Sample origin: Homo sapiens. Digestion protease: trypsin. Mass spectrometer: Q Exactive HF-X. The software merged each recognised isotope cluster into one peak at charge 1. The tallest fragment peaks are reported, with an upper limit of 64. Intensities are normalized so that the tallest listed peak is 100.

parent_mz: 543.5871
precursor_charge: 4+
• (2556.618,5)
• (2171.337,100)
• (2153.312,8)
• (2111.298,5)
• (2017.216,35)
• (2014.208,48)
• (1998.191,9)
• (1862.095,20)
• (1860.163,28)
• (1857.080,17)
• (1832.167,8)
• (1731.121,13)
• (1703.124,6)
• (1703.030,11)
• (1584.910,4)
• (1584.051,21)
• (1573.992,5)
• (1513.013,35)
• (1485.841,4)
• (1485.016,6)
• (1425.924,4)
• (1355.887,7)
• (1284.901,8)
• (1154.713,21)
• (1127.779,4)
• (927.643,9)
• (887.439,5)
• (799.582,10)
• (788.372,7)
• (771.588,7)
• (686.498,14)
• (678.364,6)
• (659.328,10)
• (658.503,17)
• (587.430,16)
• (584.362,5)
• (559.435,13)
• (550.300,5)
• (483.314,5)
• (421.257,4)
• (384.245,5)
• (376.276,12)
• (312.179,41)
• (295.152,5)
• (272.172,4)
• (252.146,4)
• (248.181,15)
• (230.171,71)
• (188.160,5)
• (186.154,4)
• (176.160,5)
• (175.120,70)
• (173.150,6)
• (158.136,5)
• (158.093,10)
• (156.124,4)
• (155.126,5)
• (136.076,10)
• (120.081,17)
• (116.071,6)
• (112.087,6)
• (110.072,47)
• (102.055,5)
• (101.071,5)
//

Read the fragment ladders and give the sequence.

Taking the precursor at m/z 543.5871 with its charge of 4+, we get a neutral mass of 2170.319 Da.

y ladder, read from the C-terminal end, beginning with water plus a proton (19.018):
y1 175.120: +156.102 = R
y2 312.179: +137.059 = H
y(n) 659.328: +347.149 = a gap, not read here
y(n) 788.372: +129.044 = E
y(n) 887.439: +99.067 = V
y(n) 1485.841: +598.402 = a gap, not read here
y(n) 1584.910: +99.069 = V
Gap between the last y ion and the whole peptide (MH+): 586.42 = K(+229.16) with the terminal +229.16

Reading the b ions from the N-terminus, with a proton (1.007) as the start:
b1 587.430: +586.423 = K(+229.16) with the terminal +229.16
b2 686.498: +99.068 = V
b3 799.582: +113.084 = L/I
b4 927.643: +128.061 = Q
b5 1284.901: +357.258 = K(+229.16)
b7 1513.013: +228.112 = maybe D + L/I, or E + V, or M + P; order not shown
b8 1584.051: +71.038 = A
b9 1731.121: +147.070 = F
b10 1860.163: +129.042 = E
Interval from the last b ion to the full peptide (MH+ less H2O): 293.15 = maybe H + R; order not shown

Spectrum assigned to [+229.1629]-K[+229.1629]VIQK[+229.1629]VEAFEHR (calc. 2170.319 Da). The masses do not tell L from I, so that choice is not read from the ladders.

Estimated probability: 0.99
Identified fragments: 101.071 (imm. Q), 102.055 (imm. E), 110.072 (imm. H), 112.087 (imm. R-NH3), 120.081 (imm. F), 158.093 (y1-NH3), 175.120 (y1), 230.171 (intact tag), 295.152 (y2-NH3), 312.179 (y2), 559.435 (a1), 587.430 (b1), 658.503 (a2), 659.328 (y5), 678.364 (y9-NH3 2+), 686.498 (b2), 771.588 (a3), 788.372 (y6), 799.582 (b3), 887.439 (y7), 927.643 (b4), 1284.901 (b5), 1485.016 (a7), 1485.841 (y10), 1513.013 (b7), 1584.051 (b8), 1584.910 (y11), 1703.124 (a9), 1731.121 (b9), 1832.167 (a10), 1860.163 (b10), 2171.337 (prec)